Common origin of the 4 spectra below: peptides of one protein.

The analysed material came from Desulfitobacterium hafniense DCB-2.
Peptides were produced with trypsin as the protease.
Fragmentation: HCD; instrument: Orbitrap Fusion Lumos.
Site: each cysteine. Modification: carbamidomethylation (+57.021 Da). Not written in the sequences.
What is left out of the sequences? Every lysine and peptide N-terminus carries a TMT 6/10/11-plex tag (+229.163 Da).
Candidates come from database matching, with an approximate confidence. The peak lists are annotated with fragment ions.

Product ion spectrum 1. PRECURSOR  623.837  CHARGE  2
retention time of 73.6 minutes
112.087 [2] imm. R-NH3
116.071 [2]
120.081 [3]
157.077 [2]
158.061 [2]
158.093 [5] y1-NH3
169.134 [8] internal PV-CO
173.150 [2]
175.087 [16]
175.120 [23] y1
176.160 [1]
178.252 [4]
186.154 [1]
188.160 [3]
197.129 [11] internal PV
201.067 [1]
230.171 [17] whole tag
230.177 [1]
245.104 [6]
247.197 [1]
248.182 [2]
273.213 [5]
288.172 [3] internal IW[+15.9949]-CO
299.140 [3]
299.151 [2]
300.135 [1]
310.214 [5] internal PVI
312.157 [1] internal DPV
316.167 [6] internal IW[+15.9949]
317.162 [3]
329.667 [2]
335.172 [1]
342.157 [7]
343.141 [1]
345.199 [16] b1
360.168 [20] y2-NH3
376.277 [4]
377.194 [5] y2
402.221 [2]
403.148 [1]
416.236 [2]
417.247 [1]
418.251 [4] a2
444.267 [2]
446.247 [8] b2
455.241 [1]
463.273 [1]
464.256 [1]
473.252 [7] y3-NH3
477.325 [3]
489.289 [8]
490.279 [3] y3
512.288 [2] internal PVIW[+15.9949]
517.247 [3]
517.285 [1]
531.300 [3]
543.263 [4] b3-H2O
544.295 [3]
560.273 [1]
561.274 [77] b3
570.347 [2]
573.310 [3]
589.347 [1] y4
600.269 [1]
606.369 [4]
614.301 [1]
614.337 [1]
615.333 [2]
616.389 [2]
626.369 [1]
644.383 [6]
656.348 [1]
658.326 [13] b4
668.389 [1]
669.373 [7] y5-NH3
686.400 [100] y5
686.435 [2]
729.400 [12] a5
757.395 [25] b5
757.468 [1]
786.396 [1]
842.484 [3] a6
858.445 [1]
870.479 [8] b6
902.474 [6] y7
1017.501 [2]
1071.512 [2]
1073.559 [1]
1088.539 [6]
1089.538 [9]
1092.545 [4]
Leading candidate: DTDPVIW[+15.9949]R - highly likely, 90%

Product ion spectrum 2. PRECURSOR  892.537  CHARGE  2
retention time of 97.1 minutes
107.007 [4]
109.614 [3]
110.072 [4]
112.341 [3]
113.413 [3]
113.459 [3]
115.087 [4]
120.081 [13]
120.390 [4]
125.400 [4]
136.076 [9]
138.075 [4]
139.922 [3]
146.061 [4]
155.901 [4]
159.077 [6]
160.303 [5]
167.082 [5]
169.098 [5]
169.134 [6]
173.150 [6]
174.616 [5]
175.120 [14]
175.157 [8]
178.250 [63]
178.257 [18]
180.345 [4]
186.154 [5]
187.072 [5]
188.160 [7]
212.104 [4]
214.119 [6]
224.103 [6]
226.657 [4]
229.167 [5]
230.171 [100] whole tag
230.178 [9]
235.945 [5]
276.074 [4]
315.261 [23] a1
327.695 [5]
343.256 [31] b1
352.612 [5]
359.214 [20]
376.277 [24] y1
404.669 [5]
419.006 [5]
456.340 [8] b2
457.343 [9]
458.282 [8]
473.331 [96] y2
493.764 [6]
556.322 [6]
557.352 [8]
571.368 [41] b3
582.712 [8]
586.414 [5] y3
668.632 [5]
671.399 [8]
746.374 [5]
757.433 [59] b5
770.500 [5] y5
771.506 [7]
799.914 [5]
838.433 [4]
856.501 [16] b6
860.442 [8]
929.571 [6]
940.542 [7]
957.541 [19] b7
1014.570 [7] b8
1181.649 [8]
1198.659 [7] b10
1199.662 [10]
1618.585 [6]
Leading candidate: ILDADVTGPSIPK - almost certain, 99%

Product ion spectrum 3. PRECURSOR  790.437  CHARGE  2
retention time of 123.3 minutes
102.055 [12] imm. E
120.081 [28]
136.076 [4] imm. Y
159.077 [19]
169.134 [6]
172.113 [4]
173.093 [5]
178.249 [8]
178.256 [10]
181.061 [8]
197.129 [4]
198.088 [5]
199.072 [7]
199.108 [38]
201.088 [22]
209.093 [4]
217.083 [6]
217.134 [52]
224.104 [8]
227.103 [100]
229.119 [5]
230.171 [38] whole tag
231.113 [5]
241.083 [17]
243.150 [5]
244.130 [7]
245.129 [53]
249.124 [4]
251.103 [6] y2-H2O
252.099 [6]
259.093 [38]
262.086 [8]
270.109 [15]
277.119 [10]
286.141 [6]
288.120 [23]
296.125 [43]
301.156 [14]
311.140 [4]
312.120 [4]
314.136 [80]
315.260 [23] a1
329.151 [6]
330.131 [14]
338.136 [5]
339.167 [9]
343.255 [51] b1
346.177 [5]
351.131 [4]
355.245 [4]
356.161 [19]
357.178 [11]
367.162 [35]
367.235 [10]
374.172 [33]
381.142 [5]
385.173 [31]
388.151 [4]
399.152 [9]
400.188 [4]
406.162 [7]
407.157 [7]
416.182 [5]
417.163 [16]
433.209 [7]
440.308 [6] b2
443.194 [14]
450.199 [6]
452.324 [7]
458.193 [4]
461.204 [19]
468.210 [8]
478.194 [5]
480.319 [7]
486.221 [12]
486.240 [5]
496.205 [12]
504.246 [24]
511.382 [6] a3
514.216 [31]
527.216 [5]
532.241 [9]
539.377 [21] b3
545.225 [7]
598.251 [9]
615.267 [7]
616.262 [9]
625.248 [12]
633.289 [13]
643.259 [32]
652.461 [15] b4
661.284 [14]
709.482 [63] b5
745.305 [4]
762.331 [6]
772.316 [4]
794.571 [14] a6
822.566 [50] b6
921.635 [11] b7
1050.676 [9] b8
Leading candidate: IPVLGLVENM[+15.9949]SY - almost certain, 99%

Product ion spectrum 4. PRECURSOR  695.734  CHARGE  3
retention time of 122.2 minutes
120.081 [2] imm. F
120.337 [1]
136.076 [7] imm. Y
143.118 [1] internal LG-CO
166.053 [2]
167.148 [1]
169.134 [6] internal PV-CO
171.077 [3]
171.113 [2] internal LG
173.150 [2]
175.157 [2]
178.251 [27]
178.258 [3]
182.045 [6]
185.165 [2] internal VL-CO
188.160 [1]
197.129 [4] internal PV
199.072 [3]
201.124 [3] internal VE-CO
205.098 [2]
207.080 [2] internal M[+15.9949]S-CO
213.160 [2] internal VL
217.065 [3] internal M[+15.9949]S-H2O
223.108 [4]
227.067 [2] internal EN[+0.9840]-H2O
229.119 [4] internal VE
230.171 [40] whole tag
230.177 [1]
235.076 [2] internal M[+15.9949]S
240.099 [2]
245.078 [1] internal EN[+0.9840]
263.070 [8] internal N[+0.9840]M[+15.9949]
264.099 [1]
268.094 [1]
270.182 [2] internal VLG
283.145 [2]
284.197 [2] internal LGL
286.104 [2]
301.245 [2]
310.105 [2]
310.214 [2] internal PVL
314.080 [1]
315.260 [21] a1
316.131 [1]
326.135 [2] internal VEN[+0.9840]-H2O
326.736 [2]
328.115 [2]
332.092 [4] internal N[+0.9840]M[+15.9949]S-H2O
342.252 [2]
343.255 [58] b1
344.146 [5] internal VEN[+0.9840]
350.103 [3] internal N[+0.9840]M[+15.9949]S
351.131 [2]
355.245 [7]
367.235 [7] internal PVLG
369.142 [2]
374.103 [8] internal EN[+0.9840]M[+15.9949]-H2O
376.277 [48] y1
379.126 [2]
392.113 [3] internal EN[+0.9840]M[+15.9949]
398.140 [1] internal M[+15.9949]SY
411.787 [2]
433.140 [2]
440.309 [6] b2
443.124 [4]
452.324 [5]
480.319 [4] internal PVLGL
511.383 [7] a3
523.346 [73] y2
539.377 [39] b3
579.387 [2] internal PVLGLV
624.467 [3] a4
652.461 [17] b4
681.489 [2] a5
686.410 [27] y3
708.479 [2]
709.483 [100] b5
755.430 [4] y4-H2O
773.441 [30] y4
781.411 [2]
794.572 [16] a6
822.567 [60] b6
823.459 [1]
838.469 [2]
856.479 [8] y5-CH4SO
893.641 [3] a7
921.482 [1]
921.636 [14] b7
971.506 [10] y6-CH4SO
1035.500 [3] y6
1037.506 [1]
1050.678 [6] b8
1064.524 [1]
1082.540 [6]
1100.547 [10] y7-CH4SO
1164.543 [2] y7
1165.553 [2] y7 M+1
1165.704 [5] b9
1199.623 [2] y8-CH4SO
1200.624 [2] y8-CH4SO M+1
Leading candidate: IPVLGLVEN[+0.9840]M[+15.9949]SYFK - almost certain, 99%

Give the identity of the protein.
Iron-sulfur cluster carrier protein (Dhaf_1985, B8FRB0).

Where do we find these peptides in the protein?
ILDADVTGPSIPK (71-83), DTDPVIWR (119-126), IPVLGLVENMSY (199-210), IPVLGLVENMSYFK (199-212).

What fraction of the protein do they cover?
In residues: 35 of 282, or 12%.